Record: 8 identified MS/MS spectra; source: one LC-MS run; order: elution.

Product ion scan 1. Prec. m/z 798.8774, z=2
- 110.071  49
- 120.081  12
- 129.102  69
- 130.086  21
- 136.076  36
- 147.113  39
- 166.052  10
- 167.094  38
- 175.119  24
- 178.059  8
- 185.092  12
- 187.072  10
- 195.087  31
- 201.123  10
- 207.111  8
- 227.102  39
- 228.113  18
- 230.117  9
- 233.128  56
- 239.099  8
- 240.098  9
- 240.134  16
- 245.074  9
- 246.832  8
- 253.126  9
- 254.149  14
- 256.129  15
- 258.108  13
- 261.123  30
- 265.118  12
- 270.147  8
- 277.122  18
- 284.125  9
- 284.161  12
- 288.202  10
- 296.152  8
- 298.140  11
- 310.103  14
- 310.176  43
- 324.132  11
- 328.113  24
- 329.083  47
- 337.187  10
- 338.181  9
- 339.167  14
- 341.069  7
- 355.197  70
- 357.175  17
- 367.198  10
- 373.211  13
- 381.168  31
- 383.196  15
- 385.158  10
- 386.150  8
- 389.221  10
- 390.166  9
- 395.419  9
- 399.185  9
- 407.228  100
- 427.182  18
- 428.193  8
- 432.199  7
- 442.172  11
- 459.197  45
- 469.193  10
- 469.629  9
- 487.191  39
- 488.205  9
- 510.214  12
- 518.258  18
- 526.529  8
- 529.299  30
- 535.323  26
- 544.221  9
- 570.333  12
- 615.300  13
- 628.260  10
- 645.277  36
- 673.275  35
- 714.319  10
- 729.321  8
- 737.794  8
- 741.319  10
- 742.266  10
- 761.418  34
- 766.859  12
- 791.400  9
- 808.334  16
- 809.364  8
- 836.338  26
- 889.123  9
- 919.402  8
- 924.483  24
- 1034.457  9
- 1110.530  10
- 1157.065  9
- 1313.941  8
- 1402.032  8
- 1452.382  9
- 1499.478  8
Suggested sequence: YEGHWYPEKPYK 0.99
Elemental formula: C78H101N17O20; Mass error: -0.4 ppm; Intensity explained: 44%; Measured neutral mass: 1595.740 Da
Ion assignments:
| m/z | ion |
|---|---|
| 110.071 | imm(H) |
| 129.102 | y(1)-H2O+ |
| 130.086 | y(1)-NH3+ |
| 136.076 | imm(Y) |
| 147.113 | y(1)+ |
| 265.118 | a(2)+ |
| 310.176 | y(2)+ |
| 324.132 | internal EGH |
| 337.187 | internal PEK-H2O |
| 355.197 | internal PEK |
| 381.168 | internal GHW |
| 389.221 | y(3)-H2O+ |
| 390.166 | internal YPE |
| 407.228 | y(3)+ |
| 459.197 | a(4)+ |
| 487.191 | b(4)+ |
| 510.214 | internal EGHW |
| 518.258 | internal YPEK |
| 535.323 | y(4)+ |
| 645.277 | a(5)+ |
| 673.275 | b(5)+ |
| 761.418 | y(6)+ |
| 836.338 | b(6)+ |
| 924.483 | y(7)+ |

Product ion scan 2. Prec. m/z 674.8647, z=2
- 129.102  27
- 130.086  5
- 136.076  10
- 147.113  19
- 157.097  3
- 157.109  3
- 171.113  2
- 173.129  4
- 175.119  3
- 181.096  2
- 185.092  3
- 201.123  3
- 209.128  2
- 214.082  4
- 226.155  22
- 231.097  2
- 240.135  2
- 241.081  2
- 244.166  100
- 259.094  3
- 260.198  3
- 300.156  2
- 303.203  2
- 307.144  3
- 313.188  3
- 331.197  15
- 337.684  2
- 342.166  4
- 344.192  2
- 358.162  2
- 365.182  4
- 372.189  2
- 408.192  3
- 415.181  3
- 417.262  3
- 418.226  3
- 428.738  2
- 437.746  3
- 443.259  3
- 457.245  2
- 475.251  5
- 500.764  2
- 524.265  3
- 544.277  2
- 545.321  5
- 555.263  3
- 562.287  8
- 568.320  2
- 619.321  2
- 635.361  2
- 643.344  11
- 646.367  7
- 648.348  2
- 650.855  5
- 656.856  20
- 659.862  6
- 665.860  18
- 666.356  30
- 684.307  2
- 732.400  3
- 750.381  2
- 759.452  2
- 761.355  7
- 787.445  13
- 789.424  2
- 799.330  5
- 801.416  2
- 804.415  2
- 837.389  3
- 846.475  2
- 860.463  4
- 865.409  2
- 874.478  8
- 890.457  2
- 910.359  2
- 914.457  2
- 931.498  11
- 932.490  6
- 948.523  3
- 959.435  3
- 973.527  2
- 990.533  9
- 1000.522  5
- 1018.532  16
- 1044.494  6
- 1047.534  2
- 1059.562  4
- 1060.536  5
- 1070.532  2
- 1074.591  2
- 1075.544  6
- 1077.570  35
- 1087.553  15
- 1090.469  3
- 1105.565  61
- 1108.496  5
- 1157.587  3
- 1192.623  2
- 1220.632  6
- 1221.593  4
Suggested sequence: RFIQELSGSSPK 0.99
Elemental formula: C59H97N17O19; Mass error: +0.1 ppm; Intensity explained: 66%; Measured neutral mass: 1347.715 Da
Ion assignments:
| m/z | ion |
|---|---|
| 129.102 | y(1)-H2O+ |
| 130.086 | y(1)-NH3+ |
| 147.113 | y(1)+ |
| 157.097 | internal SP-CO |
| 173.129 | internal LS-CO |
| 185.092 | internal SP |
| 201.123 | internal LS |
| 226.155 | y(2)-H2O+ |
| 244.166 | y(2)+ |
| 313.188 | y(3)-H2O+ |
| 331.197 | y(3)+ |
| 417.262 | b(3)+ |
| 418.226 | y(4)+ |
| 428.738 | b(7)-H2O++ |
| 437.746 | b(7)++ |
| 457.245 | y(5)-H2O+ |
| 475.251 | y(5)+ |
| 500.764 | b(9)-H2O++ |
| 544.277 | y(6)-H2O+ |
| 545.321 | b(4)+ |
| 562.287 | y(6)+ |
| 665.860 | parent-H2O++ |
| 666.356 | parent-NH3++ |
| 759.452 | a(6)+ |
| 787.445 | b(6)+ |
| 804.415 | y(8)+ |
| 874.478 | b(7)+ |
| 931.498 | b(8)+ |
| 990.533 | a(9)+ |
| 1000.522 | b(9)-H2O+ |
| 1018.532 | b(9)+ |
| 1077.570 | a(10)+ |
| 1087.553 | b(10)-H2O+ |
| 1105.565 | b(10)+ |
| 1192.623 | y(11)+ |

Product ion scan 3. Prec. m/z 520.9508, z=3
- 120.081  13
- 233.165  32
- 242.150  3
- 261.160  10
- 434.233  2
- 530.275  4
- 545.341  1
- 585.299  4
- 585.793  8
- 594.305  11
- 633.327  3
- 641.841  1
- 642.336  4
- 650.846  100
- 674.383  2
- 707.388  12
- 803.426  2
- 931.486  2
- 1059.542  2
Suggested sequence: FILQQQEEERIK 0.99
Elemental formula: C69H113N19O22; Mass error: -0.1 ppm; Intensity explained: 99%; Measured neutral mass: 1559.831 Da
Ion assignments:
| m/z | ion |
|---|---|
| 120.081 | imm(F) |
| 233.165 | a(2)+ |
| 242.150 | internal LQ |
| 261.160 | b(2)+ |
| 434.233 | y(10)+++ |
| 530.275 | y(8)++ |
| 545.341 | y(4)+ |
| 585.299 | y(9)-H2O++ |
| 585.793 | y(9)-NH3++ |
| 594.305 | y(9)++ |
| 641.841 | y(10)-H2O++ |
| 642.336 | y(10)-NH3++ |
| 650.846 | y(10)++ |
| 674.383 | y(5)+ |
| 707.388 | y(11)++ |
| 803.426 | y(6)+ |
| 931.486 | y(7)+ |
| 1059.542 | y(8)+ |

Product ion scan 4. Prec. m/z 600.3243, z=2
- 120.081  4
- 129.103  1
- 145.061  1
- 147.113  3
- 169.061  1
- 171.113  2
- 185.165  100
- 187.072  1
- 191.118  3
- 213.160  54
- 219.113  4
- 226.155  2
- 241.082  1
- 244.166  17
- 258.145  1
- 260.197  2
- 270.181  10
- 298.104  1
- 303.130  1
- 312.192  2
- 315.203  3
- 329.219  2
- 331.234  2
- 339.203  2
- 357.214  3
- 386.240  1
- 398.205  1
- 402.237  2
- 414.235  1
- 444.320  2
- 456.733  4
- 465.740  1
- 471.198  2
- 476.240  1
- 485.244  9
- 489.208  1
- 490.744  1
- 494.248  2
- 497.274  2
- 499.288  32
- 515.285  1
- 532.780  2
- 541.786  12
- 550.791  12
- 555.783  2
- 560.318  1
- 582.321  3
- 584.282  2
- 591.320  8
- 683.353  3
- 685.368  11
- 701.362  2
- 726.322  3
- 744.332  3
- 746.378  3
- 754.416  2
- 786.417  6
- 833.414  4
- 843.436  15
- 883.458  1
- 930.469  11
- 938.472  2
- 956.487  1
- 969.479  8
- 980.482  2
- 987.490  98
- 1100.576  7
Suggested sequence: VLGSGTWPSAPK 0.99
Elemental formula: C55H86N14O16; Mass error: -0.5 ppm; Intensity explained: 89%; Measured neutral mass: 1198.634 Da
Ion assignments:
| m/z | ion |
|---|---|
| 129.103 | y(1)-H2O+ |
| 145.061 | internal GS |
| 147.113 | y(1)+ |
| 171.113 | internal LG |
| 185.165 | a(2)+ |
| 213.160 | b(2)+ |
| 226.155 | y(2)-H2O+ |
| 244.166 | y(2)+ |
| 258.145 | internal LGS |
| 270.181 | b(3)+ |
| 303.130 | internal GSGT |
| 315.203 | y(3)+ |
| 329.219 | a(4)+ |
| 339.203 | b(4)-H2O+ |
| 357.214 | b(4)+ |
| 386.240 | a(5)+ |
| 402.237 | y(4)+ |
| 414.235 | b(5)+ |
| 456.733 | y(9)-H2O++ |
| 465.740 | y(9)++ |
| 485.244 | y(10)-H2O++ |
| 494.248 | y(10)++ |
| 497.274 | b(6)-H2O+ |
| 499.288 | y(5)+ |
| 515.285 | b(6)+ |
| 541.786 | y(11)-H2O++ |
| 550.791 | y(11)++ |
| 591.320 | parent-H2O++ |
| 683.353 | b(7)-H2O+ |
| 685.368 | y(6)+ |
| 701.362 | b(7)+ |
| 786.417 | y(7)+ |
| 843.436 | y(8)+ |
| 930.469 | y(9)+ |
| 938.472 | b(10)-H2O+ |
| 956.487 | b(10)+ |
| 969.479 | y(10)-H2O+ |
| 987.490 | y(10)+ |
| 1100.576 | y(11)+ |

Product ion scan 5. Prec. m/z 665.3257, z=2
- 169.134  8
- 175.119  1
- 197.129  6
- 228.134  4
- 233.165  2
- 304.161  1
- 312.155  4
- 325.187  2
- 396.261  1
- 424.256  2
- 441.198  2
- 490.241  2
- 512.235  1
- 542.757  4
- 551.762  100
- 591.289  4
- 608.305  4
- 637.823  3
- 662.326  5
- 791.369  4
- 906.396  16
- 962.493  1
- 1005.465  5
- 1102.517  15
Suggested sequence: GGLPVDEATWER 0.99
Elemental formula: C58H88N16O20; Mass error: +0.6 ppm; Intensity explained: 97%; Measured neutral mass: 1328.637 Da
Ion assignments:
| m/z | ion |
|---|---|
| 169.134 | internal PV-CO |
| 175.119 | y(1)+ |
| 197.129 | internal PV |
| 228.134 | b(3)+ |
| 304.161 | y(2)+ |
| 312.155 | internal PVD |
| 325.187 | b(4)+ |
| 396.261 | a(5)+ |
| 424.256 | b(5)+ |
| 441.198 | internal PVDE |
| 490.241 | y(3)+ |
| 512.235 | internal PVDEA |
| 542.757 | y(9)-H2O++ |
| 551.762 | y(9)++ |
| 591.289 | y(4)+ |
| 608.305 | y(10)++ |
| 662.326 | y(5)+ |
| 791.369 | y(6)+ |
| 906.396 | y(7)+ |
| 1005.465 | y(8)+ |
| 1102.517 | y(9)+ |

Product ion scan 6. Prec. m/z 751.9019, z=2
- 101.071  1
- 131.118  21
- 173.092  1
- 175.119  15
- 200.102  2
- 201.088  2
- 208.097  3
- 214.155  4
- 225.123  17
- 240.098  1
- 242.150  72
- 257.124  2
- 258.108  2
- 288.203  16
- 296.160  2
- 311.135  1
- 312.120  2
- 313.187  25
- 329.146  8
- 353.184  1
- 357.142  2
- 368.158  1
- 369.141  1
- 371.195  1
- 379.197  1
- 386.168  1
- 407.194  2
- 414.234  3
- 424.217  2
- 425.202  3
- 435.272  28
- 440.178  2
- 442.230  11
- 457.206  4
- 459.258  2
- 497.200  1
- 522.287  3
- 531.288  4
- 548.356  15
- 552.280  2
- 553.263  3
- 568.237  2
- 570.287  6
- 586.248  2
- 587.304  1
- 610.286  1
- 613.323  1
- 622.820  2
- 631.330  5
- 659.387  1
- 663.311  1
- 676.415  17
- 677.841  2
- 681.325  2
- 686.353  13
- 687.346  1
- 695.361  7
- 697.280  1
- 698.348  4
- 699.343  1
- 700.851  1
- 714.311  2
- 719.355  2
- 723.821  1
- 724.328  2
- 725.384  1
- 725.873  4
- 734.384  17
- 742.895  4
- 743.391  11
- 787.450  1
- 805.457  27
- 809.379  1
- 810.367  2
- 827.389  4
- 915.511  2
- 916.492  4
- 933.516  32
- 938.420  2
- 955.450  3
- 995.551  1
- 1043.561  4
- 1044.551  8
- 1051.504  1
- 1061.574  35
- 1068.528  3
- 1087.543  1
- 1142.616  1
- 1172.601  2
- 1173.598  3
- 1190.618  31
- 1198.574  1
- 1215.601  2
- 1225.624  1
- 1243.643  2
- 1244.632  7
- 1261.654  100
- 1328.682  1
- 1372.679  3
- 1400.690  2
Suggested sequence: LQAEQQEQLFLR 0.99
Elemental formula: C66H107N19O21; Mass error: +0.2 ppm; Intensity explained: 87%; Measured neutral mass: 1501.789 Da
Ion assignments:
| m/z | ion |
|---|---|
| 101.071 | imm(Q) |
| 173.092 | internal AE-CO |
| 175.119 | y(1)+ |
| 200.102 | internal QA |
| 201.088 | internal AE |
| 214.155 | a(2)+ |
| 225.123 | b(2)-NH3+ |
| 240.098 | internal EQ-H2O |
| 242.150 | b(2)+ |
| 257.124 | internal QQ |
| 258.108 | internal EQ |
| 288.203 | y(2)+ |
| 296.160 | b(3)-NH3+ |
| 311.135 | internal QAE-H2O |
| 313.187 | b(3)+ |
| 329.146 | internal QAE |
| 353.184 | internal EQL-H2O |
| 368.158 | internal EQQ-H2O |
| 371.195 | internal EQL |
| 386.168 | internal EQQ |
| 414.234 | a(4)+ |
| 424.217 | b(4)-H2O+ |
| 425.202 | b(4)-NH3+ |
| 435.272 | y(3)+ |
| 442.230 | b(4)+ |
| 457.206 | internal QAEQ |
| 522.287 | y(8)-H2O++ |
| 531.288 | y(8)++ |
| 548.356 | y(4)+ |
| 552.280 | b(5)-H2O+ |
| 553.263 | b(5)-NH3+ |
| 570.287 | b(5)+ |
| 587.304 | y(9)-NH3++ |
| 622.820 | y(10)-NH3++ |
| 631.330 | y(10)++ |
| 659.387 | y(5)-NH3+ |
| 676.415 | y(5)+ |
| 681.325 | b(6)-NH3+ |
| 686.353 | y(11)-H2O++ |
| 695.361 | y(11)++ |
| 698.348 | b(6)+ |
| 742.895 | parent-H2O++ |
| 743.391 | parent-NH3++ |
| 787.450 | y(6)-H2O+ |
| 805.457 | y(6)+ |
| 809.379 | b(7)-H2O+ |
| 810.367 | b(7)-NH3+ |
| 827.389 | b(7)+ |
| 915.511 | y(7)-H2O+ |
| 916.492 | y(7)-NH3+ |
| 933.516 | y(7)+ |
| 938.420 | b(8)-NH3+ |
| 955.450 | b(8)+ |
| 1043.561 | y(8)-H2O+ |
| 1044.551 | y(8)-NH3+ |
| 1051.504 | b(9)-NH3+ |
| 1061.574 | y(8)+ |
| 1068.528 | b(9)+ |
| 1172.601 | y(9)-H2O+ |
| 1173.598 | y(9)-NH3+ |
| 1190.618 | y(9)+ |
| 1198.574 | b(10)-NH3+ |
| 1215.601 | b(10)+ |
| 1243.643 | y(10)-H2O+ |
| 1244.632 | y(10)-NH3+ |
| 1261.654 | y(10)+ |
| 1328.682 | b(11)+ |
| 1372.679 | y(11)-NH3+ |

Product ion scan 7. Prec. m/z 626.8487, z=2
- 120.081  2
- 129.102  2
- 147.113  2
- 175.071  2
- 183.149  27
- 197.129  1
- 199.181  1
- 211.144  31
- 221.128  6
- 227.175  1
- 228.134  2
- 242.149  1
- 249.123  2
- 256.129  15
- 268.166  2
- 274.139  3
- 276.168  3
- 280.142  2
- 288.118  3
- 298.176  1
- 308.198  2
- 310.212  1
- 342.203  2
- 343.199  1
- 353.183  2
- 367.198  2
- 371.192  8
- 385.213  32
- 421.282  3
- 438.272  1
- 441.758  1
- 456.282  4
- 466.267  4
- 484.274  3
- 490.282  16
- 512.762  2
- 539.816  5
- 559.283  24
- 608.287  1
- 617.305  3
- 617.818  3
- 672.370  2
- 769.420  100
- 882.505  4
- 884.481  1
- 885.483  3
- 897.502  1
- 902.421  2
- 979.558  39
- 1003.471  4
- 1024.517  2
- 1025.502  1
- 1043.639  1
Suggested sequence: SSVPIPIPADTR 0.99
Elemental formula: C55H93N15O18; Mass error: +0.4 ppm; Intensity explained: 86%; Measured neutral mass: 1251.683 Da
Ion assignments:
| m/z | ion |
|---|---|
| 175.071 | b(2)+ |
| 183.149 | internal PI-CO |
| 197.129 | internal VP |
| 211.144 | internal PI |
| 256.129 | b(3)-H2O+ |
| 274.139 | b(3)+ |
| 276.168 | y(2)+ |
| 288.118 | internal ADT |
| 308.198 | internal PIP |
| 310.212 | internal VPI |
| 343.199 | a(4)+ |
| 353.183 | b(4)-H2O+ |
| 371.192 | b(4)+ |
| 385.213 | y(7)++ |
| 421.282 | internal PIPI |
| 441.758 | y(8)++ |
| 456.282 | a(5)+ |
| 466.267 | b(5)-H2O+ |
| 484.274 | b(5)+ |
| 490.282 | y(9)++ |
| 539.816 | y(10)++ |
| 559.283 | y(5)+ |
| 672.370 | y(6)+ |
| 769.420 | y(7)+ |
| 882.505 | y(8)+ |
| 979.558 | y(9)+ |

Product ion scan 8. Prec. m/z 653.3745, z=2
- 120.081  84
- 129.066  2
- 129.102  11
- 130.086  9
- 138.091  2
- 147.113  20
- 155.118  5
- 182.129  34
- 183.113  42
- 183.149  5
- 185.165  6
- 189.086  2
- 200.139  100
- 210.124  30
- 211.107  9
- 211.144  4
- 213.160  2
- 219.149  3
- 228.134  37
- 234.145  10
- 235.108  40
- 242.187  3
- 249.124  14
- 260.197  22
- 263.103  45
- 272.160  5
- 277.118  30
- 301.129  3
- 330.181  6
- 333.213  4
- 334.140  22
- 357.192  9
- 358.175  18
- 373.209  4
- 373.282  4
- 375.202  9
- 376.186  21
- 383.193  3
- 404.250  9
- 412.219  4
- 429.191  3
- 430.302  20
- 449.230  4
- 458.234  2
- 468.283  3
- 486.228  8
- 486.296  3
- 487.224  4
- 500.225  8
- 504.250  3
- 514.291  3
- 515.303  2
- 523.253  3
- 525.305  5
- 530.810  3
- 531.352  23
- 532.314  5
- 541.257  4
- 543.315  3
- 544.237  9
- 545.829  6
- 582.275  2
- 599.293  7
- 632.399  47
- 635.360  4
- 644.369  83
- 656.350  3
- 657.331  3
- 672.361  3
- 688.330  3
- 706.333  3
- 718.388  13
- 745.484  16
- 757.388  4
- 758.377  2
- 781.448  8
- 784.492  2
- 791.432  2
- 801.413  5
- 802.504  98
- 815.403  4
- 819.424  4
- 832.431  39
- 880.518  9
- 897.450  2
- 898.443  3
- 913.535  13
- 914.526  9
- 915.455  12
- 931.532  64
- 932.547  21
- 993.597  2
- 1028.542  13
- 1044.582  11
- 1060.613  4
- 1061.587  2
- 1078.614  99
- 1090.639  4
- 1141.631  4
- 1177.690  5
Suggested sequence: QVFEGLTTGLLK 0.99
Elemental formula: C60H100N14O18; Mass error: +0.3 ppm; Intensity explained: 65%; Measured neutral mass: 1304.734 Da
Ion assignments:
| m/z | ion |
|---|---|
| 120.081 | imm(F) |
| 129.102 | y(1)-H2O+ |
| 130.086 | y(1)-NH3+ |
| 147.113 | y(1)+ |
| 200.139 | a(2)+ |
| 210.124 | b(2)-H2O+ |
| 211.107 | b(2)-NH3+ |
| 228.134 | b(2)+ |
| 242.187 | y(2)-H2O+ |
| 249.124 | internal FE-CO |
| 260.197 | y(2)+ |
| 272.160 | internal GLT |
| 277.118 | internal FE |
| 334.140 | internal FEG |
| 357.192 | b(3)-H2O+ |
| 358.175 | b(3)-NH3+ |
| 373.209 | internal GLTT |
| 373.282 | y(3)+ |
| 375.202 | b(3)+ |
| 376.186 | internal VFE |
| 430.302 | y(4)+ |
| 487.224 | b(4)-NH3+ |
| 504.250 | b(4)+ |
| 530.810 | y(10)-H2O++ |
| 531.352 | y(5)+ |
| 544.237 | b(5)-NH3+ |
| 632.399 | y(6)+ |
| 644.369 | parent-H2O++ |
| 657.331 | b(6)-NH3+ |
| 745.484 | y(7)+ |
| 757.388 | b(7)-H2O+ |
| 758.377 | b(7)-NH3+ |
| 784.492 | y(8)-H2O+ |
| 802.504 | y(8)+ |
| 913.535 | y(9)-H2O+ |
| 914.526 | y(9)-NH3+ |
| 915.455 | b(9)-H2O+ |
| 1028.542 | b(10)-H2O+ |
| 1060.613 | y(10)-H2O+ |
| 1061.587 | y(10)-NH3+ |
| 1078.614 | y(10)+ |
| 1141.631 | b(11)-H2O+ |
| 1177.690 | y(11)+ |

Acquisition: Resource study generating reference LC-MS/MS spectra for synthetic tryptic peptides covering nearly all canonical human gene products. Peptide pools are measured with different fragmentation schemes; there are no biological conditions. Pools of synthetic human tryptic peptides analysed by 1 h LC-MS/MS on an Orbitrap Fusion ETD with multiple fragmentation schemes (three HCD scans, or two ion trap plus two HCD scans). Experimental condition: run type: standard. The technique used to fragment the peptides was HCD. Origin: chemical peptide synthesis.